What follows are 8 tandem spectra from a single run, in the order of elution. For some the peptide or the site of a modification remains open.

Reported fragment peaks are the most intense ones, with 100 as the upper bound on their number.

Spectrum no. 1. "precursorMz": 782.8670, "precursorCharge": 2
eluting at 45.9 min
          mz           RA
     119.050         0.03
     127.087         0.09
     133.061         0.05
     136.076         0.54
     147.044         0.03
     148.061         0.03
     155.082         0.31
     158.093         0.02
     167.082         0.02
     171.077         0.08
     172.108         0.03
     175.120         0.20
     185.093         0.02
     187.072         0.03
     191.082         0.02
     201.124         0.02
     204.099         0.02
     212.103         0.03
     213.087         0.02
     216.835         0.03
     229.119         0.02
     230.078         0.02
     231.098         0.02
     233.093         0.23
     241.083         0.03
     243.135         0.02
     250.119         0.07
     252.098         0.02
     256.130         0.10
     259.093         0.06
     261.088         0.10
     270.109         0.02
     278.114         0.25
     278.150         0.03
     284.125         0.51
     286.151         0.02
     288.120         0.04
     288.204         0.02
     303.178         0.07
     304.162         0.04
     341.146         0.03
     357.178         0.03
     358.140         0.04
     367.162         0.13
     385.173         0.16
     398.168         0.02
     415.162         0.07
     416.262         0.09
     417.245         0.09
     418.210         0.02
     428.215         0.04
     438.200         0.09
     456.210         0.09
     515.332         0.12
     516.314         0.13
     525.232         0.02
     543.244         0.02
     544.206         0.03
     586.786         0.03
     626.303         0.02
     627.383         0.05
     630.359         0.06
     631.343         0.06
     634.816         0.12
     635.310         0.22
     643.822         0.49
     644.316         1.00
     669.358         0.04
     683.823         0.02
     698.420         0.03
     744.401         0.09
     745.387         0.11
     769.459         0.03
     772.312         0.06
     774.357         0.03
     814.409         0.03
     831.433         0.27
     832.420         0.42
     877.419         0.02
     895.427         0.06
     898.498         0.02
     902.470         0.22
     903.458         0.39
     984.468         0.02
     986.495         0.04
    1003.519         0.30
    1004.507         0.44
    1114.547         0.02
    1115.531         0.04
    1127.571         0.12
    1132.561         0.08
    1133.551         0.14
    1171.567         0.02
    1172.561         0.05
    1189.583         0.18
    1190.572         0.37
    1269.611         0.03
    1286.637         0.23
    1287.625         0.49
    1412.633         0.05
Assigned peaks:
175.120	y1
303.178	y2
416.262	y3
515.332	y4
630.359	y5
745.387	y6
832.420	y7
903.458	y8
1004.507	y9
1133.551	y10
1190.572	y11
1287.625	y12
644.316	y12 2+
278.114	b2
158.093	y1-NH3
286.151	y2-NH3
814.409	y7-H2O
986.495	y9-H2O
1115.531	y10-H2O
1172.561	y11-H2O
586.786	y11-H2O 2+
1269.611	y12-H2O
635.310	y12-H2O 2+
261.088	b2-NH3
358.140	b3-NH3
415.162	b4-NH3
544.206	b5-NH3
250.119	a2
774.357	precursor-NH3 2+
127.087	internal-PG-CO
155.082	internal-PG
187.072	internal-GE
212.103	internal-NP
213.087	internal-ET-H2O
231.098	internal-ET
270.109	internal-GET-H2O
284.125	internal-PGE
288.120	internal-GET
385.173	internal-PGET
398.168	internal-NPGE
456.210	internal-PGETA
543.244	internal-PGETAS
136.076	imm Y
Ranking:
- YNPGETASN(deam)DVLQR (85%)
- YNPGETASNDVLQ(deam)R (10%)
Localization is not certain.
Modified residues: deamidation on N9
Chemical formula: C65H101N19O26
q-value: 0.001
Protein match: Tungsten-containing formylmethanofuran dehydrogenase 2 subunit B (fwdB, Q6LWL8)
Residues: 322-335
Protein's organism: Methanococcus maripaludis
Observed mass: 1563.719 Da

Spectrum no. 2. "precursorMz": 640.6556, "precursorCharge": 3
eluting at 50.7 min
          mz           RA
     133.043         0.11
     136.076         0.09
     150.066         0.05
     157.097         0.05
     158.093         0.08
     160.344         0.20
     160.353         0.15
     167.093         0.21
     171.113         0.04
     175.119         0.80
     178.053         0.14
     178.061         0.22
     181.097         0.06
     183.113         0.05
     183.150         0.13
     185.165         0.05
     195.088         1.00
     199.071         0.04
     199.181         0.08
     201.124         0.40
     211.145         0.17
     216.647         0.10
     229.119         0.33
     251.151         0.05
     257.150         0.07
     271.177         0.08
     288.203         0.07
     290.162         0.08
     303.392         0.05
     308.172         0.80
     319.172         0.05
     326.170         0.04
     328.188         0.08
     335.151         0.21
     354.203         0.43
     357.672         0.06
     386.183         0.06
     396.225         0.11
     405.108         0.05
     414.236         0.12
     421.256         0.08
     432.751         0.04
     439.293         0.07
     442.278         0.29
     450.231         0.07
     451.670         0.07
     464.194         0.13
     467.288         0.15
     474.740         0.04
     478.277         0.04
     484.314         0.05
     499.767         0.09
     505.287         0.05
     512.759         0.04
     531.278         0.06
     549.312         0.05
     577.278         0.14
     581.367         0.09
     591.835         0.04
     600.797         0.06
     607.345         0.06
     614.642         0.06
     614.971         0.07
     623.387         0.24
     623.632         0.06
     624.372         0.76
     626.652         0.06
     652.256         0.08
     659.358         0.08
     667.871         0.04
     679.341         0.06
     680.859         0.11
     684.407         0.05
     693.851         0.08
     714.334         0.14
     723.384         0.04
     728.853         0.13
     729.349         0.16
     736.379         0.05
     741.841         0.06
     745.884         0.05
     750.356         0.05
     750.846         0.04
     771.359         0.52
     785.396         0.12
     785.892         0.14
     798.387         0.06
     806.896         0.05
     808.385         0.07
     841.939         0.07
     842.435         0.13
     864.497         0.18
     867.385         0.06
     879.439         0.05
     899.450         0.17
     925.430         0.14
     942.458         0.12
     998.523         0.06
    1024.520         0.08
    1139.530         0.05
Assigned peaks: no ion series assigned
Ranking: unknown
Observed mass: 1918.945 Da

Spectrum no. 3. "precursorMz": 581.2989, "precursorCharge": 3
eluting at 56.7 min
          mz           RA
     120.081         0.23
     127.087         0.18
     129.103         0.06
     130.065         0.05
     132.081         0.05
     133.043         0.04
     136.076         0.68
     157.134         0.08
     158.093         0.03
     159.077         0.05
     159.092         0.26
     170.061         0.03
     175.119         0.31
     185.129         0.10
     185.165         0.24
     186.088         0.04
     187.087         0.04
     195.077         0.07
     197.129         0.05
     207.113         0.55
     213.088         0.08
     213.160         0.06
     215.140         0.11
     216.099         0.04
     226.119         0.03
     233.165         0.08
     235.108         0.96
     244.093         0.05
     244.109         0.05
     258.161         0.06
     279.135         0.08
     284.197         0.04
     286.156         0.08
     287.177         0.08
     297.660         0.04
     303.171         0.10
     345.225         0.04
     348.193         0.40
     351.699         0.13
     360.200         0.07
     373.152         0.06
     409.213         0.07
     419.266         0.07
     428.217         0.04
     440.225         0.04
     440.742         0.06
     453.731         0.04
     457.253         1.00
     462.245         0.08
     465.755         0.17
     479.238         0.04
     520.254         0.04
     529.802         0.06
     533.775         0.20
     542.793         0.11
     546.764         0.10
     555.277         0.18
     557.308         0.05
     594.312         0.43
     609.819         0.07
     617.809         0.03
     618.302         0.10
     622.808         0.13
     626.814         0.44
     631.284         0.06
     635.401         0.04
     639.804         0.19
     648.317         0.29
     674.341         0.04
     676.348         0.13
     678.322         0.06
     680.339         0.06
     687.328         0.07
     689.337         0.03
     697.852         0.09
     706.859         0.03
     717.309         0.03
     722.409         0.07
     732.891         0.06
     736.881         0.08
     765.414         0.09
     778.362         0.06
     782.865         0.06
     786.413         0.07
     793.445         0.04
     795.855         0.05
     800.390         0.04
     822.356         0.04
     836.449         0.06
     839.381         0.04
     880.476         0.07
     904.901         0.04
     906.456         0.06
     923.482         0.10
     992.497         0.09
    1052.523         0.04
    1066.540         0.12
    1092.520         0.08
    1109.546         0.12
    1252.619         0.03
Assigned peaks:
175.119	y1
360.200	y3
457.253	y4
594.312	y5
297.660	y5 2+
765.414	y6
836.449	y7
923.482	y8
462.245	y8 2+
1052.523	y9
1109.546	y10
555.277	y10 2+
648.317	y11 2+
697.852	y12 2+
235.108	b2
348.193	b3
158.093	y1-NH3
440.225	y4-NH3
906.456	y8-NH3
453.731	y8-NH3 2+
1092.520	y10-NH3
546.764	y10-NH3 2+
639.804	y11-NH3 2+
689.337	y12-NH3 2+
207.113	a2
157.134	internal-AL-CO
159.077	internal-SA
185.129	internal-AL
185.165	internal-LV-CO
186.088	internal-GQ
213.160	internal-LV
244.109	internal-WG
258.161	internal-VW-CO
284.197	internal-ALV
286.156	internal-VW
373.152	internal-WGE
136.076	imm Y
159.092	imm W
Ranking:
- YALVWGESAK(carb)HPGQR (90%)
Modified residues: carbamylation on K10
Chemical formula: C78H116N24O22
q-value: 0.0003
Observed mass: 1740.875 Da

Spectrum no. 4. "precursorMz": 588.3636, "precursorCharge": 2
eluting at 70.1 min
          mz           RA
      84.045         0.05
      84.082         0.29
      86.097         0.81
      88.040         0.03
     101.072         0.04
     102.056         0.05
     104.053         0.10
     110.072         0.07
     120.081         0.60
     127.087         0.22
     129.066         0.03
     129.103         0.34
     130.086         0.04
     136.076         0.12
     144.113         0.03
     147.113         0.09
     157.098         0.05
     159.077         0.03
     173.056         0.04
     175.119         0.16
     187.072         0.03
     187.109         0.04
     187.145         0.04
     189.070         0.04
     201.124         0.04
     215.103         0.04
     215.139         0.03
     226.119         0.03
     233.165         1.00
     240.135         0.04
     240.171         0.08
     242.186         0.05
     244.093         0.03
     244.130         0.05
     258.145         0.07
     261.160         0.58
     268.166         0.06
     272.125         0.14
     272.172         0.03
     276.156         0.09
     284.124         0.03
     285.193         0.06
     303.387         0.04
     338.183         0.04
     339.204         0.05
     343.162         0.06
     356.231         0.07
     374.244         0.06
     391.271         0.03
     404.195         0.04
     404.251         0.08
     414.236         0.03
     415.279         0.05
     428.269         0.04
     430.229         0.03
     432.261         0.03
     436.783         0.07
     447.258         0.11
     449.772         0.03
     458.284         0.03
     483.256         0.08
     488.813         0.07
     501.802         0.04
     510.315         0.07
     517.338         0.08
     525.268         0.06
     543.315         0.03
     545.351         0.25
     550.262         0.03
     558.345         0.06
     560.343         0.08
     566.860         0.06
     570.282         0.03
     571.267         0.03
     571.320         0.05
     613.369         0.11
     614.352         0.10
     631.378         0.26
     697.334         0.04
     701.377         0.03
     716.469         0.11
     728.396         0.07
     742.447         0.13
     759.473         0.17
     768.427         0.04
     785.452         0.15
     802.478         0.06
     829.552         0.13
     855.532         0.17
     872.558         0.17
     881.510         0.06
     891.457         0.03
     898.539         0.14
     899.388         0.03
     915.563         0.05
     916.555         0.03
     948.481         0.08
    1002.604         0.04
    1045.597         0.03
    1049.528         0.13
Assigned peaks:
147.113	y1
276.156	y2
631.378	y5
915.563	y7
458.284	y7 2+
261.160	b2
432.261	b3
545.351	b4
129.103	y1-H2O
130.086	y1-NH3
258.145	y2-H2O
613.369	y5-H2O
614.352	y5-NH3
898.539	y7-NH3
449.772	y7-NH3 2+
233.165	a2
242.186	internal-LK
244.093	internal-NE
285.193	internal-IK(carb)
356.231	internal-LKN
84.045	imm E-H2O
84.082	imm K-NH3
86.097	imm L/I
102.056	imm E
120.081	imm F
Ranking:
- FIK(carb)ILKNEK (85%)
- another sequence or form (15%)
Modified residues: carbamylation on K3
Chemical formula: C55H94N14O14
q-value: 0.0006
Observed mass: 1174.713 Da

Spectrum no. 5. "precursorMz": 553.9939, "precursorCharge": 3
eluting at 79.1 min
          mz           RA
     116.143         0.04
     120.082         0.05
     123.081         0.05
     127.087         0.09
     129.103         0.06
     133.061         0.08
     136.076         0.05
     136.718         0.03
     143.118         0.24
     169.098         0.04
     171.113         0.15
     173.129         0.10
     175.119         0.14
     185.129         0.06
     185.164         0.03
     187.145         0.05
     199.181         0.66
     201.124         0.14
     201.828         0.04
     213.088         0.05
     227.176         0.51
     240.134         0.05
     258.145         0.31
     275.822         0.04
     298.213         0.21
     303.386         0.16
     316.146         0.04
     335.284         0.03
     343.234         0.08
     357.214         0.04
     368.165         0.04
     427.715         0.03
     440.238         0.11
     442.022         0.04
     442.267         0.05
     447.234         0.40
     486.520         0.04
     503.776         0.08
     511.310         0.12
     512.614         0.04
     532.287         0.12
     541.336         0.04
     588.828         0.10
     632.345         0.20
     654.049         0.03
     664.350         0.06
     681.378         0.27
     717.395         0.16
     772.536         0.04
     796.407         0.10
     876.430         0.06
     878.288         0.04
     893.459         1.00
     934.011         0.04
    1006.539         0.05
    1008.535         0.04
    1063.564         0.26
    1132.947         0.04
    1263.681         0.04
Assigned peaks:
175.119	y1
440.238	y3
681.378	y5
796.407	y6
893.459	y7
447.234	y7 2+
1006.539	y8
503.776	y8 2+
1063.564	y9
532.287	y9 2+
588.828	y10 2+
1263.681	y11
632.345	y11 2+
717.395	y13 2+
227.176	b2
298.213	b3
664.350	y5-NH3
876.430	y7-NH3
199.181	a2
143.118	internal-AV-CO
171.113	internal-AV
173.129	internal-SL-CO
185.129	internal-LA
201.124	internal-SL
213.088	internal-PD
240.134	internal-AVS-H2O
258.145	internal-AVS
357.214	internal-VSLG
Ranking:
- LLAVSLGLPDQIAH(cam)R (75%)
- another sequence or form (25%)
Observed mass: 1658.960 Da

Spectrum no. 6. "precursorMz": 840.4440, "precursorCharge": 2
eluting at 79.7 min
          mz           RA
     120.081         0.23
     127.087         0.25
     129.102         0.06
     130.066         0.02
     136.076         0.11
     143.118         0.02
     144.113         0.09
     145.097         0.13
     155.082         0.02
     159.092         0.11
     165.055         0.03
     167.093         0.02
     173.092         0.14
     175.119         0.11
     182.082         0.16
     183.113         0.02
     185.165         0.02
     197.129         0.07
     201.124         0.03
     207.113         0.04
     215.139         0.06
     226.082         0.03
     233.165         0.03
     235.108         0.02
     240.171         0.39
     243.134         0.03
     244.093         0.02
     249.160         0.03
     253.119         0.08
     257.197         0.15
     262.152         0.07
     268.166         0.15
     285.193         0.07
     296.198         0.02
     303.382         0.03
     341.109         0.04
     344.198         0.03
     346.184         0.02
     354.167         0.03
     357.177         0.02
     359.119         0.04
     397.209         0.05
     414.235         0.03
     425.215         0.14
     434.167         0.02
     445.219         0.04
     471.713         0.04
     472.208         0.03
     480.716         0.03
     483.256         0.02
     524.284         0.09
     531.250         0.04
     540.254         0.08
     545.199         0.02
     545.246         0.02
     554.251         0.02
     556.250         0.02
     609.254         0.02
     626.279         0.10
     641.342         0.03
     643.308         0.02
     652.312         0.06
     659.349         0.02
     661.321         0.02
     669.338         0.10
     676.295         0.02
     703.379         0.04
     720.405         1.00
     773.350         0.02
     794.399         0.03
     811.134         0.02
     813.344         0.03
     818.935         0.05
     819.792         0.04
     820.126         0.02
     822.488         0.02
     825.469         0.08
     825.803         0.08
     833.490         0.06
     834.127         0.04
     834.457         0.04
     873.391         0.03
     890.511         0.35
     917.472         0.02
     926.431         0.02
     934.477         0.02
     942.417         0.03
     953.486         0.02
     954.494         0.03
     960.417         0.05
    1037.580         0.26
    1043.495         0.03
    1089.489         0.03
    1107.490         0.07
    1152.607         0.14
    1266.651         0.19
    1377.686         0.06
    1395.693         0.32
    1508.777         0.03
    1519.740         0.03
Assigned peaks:
175.119	y1
262.152	y2
425.215	y3
524.284	y4
720.405	y6
833.490	y7
890.511	y8
1037.580	y9
1152.607	y10
1266.651	y11
1395.693	y12
1508.777	y13
285.193	b2
414.235	b3
643.308	b5
703.379	y6-NH3
1377.686	y12-H2O
268.166	b2-NH3
397.209	b3-NH3
626.279	b5-NH3
773.350	b6-NH3
144.113	a1
257.197	a2
197.129	internal-PV
215.139	internal-IE-CO
226.082	internal-EN-H2O
243.134	internal-IE
244.093	internal-EN
296.198	internal-PVV
341.109	internal-END-H2O
357.177	internal-IEN
359.119	internal-END
434.167	internal-NDFG
472.208	internal-IEND
120.081	imm F
136.076	imm Y
Ranking:
- K(carb)IENDFGIPVVYSR (90%)
Modified residues: carbamylation on K1
Chemical formula: C76H118N20O23
Observed mass: 1678.873 Da

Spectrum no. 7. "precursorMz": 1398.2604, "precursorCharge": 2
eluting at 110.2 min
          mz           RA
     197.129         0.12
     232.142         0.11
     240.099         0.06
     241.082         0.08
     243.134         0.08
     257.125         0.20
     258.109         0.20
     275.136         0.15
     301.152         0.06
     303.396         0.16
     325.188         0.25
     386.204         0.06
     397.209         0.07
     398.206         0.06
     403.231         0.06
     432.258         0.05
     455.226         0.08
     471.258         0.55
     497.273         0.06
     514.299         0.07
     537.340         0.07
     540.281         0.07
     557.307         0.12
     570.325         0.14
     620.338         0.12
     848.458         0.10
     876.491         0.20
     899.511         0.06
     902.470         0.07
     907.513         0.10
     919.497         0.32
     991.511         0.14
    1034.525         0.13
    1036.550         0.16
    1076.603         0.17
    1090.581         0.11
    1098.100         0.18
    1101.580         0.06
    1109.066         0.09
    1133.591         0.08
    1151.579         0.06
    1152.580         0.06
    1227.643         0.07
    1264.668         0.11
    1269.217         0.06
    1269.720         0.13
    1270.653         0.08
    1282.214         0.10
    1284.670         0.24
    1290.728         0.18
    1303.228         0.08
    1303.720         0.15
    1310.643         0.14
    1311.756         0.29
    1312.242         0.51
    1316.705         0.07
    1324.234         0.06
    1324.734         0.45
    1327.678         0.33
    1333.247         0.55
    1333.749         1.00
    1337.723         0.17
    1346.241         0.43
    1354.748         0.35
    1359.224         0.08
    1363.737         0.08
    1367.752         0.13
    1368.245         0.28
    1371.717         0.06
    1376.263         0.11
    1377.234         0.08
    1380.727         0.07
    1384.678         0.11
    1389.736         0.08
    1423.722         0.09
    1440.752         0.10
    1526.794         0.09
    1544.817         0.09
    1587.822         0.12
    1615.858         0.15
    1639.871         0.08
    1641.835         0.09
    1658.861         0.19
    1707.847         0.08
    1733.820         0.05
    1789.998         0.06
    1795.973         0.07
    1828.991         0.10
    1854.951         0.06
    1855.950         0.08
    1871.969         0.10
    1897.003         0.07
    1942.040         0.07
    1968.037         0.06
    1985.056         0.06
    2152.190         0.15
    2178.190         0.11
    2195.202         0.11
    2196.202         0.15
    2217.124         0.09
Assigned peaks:
907.513	y8
1036.550	y9
1151.579	y10
1264.668	y11
1363.737	y12
1526.794	y13
1639.871	y14
1795.973	y16
1897.003	y17
1269.720	b13
1133.591	y10-H2O
397.209	b4-H2O
1871.969	b18-NH3
1968.037	b19-H2O
1389.736	precursor-NH3 2+
1152.580	y10 isotope
Ranking:
- LATQ(deam)IGSNLTGVLYVLDEPSIGLHQR (55%)
- LATQIGSNLTGVLYVLDEPSIGLHQR as its M+1 isotope (25%)
- LATQIGSN(deam)LTGVLYVLDEPSIGLHQR (10%)
A deamidated peptide is hard to tell from a heavier isotope of the unmodified one.
Protein match: UvrABC system protein A (uvrA, A0A2L1C8I6)
Residues: 499-524
Protein's organism: Methanococcus maripaludis
Observed mass: 2794.506 Da

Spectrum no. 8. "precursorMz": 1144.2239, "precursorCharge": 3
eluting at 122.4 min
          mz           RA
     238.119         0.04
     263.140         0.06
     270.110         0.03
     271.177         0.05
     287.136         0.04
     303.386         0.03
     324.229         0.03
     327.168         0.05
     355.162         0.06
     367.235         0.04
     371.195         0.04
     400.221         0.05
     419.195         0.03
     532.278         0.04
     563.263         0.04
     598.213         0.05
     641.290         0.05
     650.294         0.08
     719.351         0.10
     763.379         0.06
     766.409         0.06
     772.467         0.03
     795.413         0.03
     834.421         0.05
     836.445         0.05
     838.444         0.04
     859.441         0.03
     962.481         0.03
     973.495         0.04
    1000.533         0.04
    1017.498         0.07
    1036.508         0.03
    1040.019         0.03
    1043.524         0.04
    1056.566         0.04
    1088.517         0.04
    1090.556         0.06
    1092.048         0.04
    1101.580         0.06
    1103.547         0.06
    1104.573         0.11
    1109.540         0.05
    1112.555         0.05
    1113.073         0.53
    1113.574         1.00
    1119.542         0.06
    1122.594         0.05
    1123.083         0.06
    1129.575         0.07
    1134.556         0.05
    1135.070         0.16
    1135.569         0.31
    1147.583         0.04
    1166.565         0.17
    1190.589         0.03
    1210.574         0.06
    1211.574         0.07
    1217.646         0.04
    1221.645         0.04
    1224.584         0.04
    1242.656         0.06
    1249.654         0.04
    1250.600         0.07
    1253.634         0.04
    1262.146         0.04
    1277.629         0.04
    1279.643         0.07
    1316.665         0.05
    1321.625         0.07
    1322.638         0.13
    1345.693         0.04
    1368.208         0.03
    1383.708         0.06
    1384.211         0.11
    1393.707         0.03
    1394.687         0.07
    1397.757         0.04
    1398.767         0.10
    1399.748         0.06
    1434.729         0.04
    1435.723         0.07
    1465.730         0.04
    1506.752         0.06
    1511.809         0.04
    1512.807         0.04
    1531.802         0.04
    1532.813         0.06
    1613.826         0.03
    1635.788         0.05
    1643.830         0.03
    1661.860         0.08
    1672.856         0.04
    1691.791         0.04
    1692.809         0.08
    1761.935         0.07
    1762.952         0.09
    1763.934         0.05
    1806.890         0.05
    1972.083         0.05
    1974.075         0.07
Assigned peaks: no ion series assigned
Ranking: no peptide assigned
Observed mass: 3429.650 Da

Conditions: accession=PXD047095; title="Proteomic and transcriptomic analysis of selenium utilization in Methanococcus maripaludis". Organism of origin: Methanococcus maripaludis. The study asks which genes and proteins of the methanogenic archaeon Methanococcus maripaludis respond to selenium supply. Five replicate cultures grown with selenite (culture 0) were serially passaged eight times in selenium-free medium (cultures 1 to 8), and the proteome and transcriptome of selenium-adequate and selenium-depleted cells were compared. Selenium sources and putative transporter mutants were further tested with a reporter strain. Recorded for this sample: strain: JJ (DSM 2067); genome: CP026606; material: cells; medium: McSe medium. Digestion of the proteins employed trypsin. Spectra were recorded on Q Exactive using HCD fragmentation.